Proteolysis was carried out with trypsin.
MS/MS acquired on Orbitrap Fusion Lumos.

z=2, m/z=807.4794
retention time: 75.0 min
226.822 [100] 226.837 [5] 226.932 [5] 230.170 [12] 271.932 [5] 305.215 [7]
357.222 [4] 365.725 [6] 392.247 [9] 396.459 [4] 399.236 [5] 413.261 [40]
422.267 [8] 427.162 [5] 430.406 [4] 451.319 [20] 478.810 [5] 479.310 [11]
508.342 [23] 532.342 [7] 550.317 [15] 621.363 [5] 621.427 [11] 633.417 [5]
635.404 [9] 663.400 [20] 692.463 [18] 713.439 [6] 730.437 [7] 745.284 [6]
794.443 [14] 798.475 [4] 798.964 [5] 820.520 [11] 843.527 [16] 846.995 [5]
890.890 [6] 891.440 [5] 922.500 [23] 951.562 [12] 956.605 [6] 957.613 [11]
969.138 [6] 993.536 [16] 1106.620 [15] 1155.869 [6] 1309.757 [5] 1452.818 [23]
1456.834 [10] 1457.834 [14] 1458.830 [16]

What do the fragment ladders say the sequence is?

The precursor, m/z 807.4794 with charge state 2+, has neutral mass 1612.944 Da.

Beginning at water plus a proton (19.018), read the y ions from the C-terminus:
y1 451.319: +432.301 = K(+304.21)
y2 508.342: +57.023 = G
y3 621.427: +113.085 = L/I
y4 692.463: +71.036 = A
y5 820.520: +128.057 = Q
y6 951.562: +131.042 = M
Remaining mass between the last y ion and MH+: 662.39 = a gap of unknown composition

b ladder, starting at 1.007 for a proton, read from the N-terminus:
b1 392.247: +391.240 = S with the terminal +304.21
b3 550.317: +158.070 = tentatively A + S, or G + T, order unknown
b4 663.400: +113.083 = L/I
b5 794.443: +131.043 = M
b6 922.500: +128.057 = Q
b7 993.536: +71.036 = A
b8 1106.620: +113.084 = L/I
Delta mass, final b ion to full peptide (MH+ minus water): 489.32 = tentatively G + K(+304.21), order unknown

Reading, N- to C-terminus: [+304.2071]-S[gap 158.070]LMQALGK[+304.2071] (unresolved stretches are given as masses). L stands for leucine or isoleucine, which have the same mass.

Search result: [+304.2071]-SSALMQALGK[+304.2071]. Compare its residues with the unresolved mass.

158.070 Da is SA, whose residues add up to 158.069.
Its calculated mass is 1612.947 Da, and the precursor gives 1612.944.

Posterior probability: 99%
Fragment ions: whole tag 305.215; b1 392.247; y1 451.319; y2 508.342; b3 550.317; y3 621.427; a4 635.404; b4 663.400; y4 692.463; b5 794.443; precursor-H2O++ 798.475; precursor-NH3++ 798.964; y5 820.520; b6 922.500; y6 951.562; b7 993.536; b8 1106.620